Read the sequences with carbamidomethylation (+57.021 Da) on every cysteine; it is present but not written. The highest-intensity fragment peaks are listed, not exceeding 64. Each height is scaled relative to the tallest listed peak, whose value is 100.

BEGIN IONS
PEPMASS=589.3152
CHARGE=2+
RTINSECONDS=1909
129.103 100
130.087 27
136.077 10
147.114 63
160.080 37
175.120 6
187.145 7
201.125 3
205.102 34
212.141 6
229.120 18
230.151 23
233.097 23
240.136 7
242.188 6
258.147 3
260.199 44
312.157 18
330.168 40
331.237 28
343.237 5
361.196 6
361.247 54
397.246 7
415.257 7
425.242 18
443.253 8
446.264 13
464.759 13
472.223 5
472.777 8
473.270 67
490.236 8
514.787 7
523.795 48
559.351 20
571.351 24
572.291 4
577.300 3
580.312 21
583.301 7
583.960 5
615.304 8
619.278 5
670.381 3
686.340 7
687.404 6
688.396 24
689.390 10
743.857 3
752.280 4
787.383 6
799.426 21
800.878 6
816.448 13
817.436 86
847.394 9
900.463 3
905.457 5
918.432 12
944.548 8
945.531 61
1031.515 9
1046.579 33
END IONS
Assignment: MTKEELN[Deamidated]ALK, very high, 99%
Modified residues: deamidation on N7
Formula: C50H88N12O18S
Precursor mass error: +8.3 ppm
Intensity explained: 71%
Backbone bonds with an ion: 9 of 9
From protein: Leucine-rich repeat flightless-interacting protein 1 (LRRFIP1, Q32MZ4)
Residues: 280-289
Neutral mass: 1176.616 Da
Residues the ladder does not order: none
Peak identities: y1-H2O 129.103, y1-NH3 130.087, y1 147.114, int LN[Deamidated]-CO 201.125, a2 205.102, int TK-H2O 212.141, int LN[Deamidated] 229.120, int TK 230.151, b2 233.097, int KE-H2O 240.136, y2-H2O 242.188, int KE 258.147, y2 260.199, y3 331.237, b3 361.196, y4 446.264, y8-NH3++ 464.759, b4-H2O 472.223, y8++ 473.270, b4 490.236, y9-H2O++ 514.787, y9++ 523.795, y5 559.351, p-H2O++ 580.312, b5 619.278, y6-H2O 670.381, y6 688.396, y7-H2O 799.426, y7 817.436, b7 847.394, b8 918.432, y8 945.531, b9 1031.515, y9 1046.579

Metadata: Origin (species): Homo sapiens. The peptides come from proteins digested with trypsin. Peptide fragmentation: HCD.